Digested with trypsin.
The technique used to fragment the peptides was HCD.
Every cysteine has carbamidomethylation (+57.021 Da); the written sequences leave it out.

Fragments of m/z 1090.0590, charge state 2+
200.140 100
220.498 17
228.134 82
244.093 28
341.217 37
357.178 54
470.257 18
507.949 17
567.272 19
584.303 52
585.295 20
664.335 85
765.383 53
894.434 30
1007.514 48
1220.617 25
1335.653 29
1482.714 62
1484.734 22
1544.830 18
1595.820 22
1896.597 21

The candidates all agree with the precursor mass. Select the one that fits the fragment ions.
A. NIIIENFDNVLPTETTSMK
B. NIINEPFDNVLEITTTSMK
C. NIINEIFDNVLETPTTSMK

C (NIINEIFDNVLETPTTSMK).

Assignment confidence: 0.99
Ion assignments: 200.14 [a2], 664.34 [y6], 228.13 [b2], 1482.71 [y13], 357.18 [int. INE], 765.38 [y7], 584.30 [b5], 1007.51 [y9], 341.22 [b3], 894.43 [y8], 1335.65 [y12], 244.09 [int. NE], 1220.62 [y11], 1595.82 [y14], 567.27 [y5]